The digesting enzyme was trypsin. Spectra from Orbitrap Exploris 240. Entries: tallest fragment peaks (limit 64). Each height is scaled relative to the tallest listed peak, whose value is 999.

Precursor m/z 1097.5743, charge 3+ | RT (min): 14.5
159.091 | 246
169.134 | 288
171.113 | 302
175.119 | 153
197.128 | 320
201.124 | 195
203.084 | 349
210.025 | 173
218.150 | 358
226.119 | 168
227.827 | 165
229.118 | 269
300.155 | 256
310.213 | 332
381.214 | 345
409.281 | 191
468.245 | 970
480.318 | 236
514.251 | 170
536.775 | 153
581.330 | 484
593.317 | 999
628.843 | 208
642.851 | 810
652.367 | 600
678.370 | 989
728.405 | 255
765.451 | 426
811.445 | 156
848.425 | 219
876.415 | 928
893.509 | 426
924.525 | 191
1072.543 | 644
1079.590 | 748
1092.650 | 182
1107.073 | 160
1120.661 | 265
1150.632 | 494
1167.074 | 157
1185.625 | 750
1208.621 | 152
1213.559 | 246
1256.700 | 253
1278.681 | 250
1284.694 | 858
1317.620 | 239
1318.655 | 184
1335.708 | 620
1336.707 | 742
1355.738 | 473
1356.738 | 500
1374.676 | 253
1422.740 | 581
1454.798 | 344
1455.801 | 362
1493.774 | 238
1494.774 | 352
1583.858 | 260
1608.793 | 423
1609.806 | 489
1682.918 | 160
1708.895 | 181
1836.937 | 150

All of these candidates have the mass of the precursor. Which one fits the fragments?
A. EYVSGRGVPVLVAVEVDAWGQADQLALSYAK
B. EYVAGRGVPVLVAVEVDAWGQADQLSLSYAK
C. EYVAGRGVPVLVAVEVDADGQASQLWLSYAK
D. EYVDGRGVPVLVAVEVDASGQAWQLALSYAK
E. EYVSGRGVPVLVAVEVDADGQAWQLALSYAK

Select D (EYVDGRGVPVLVAVEVDASGQAWQLALSYAK). The b and y ion matches total 11 for A, 4 for B, 4 for C, 26 for D and 14 for E.

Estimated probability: 98%
Fragment ions: 593.317 is b11++; 678.370 is b13++; 468.245 is y4; 876.415 is b8; 1284.694 is b12; 642.851 is b12++; 1185.625 is b11; 1079.590 is y9; 1336.707 is y12 isotope; 1072.543 is b10; 1335.708 is y12; 652.367 is y6; 1422.740 is y13; 1356.738 is b13 isotope; 1150.632 is y10; 1609.806 is y15 isotope; 581.330 is y5; 1355.738 is b13; 765.451 is y7; 893.509 is y8; 1608.793 is y15; 1455.801 is b14 isotope; 218.150 is y2; 1494.774 is y14 isotope; 381.214 is y3; 1454.798 is b14; 310.213 is internal PVL; 197.128 is internal VP; 171.113 is internal VA; 169.134 is internal VP-CO; 229.118 is internal VE; 1583.858 is b15; 300.155 is internal AVE; 1256.700 is a12; 1278.681 is y11; 159.091 is imm W; 1493.774 is y14; 480.318 is internal PVLVA; 848.425 is a8; 201.124 is y2-NH3; 409.281 is internal VPVL; 1682.918 is b16; 536.775 is b10++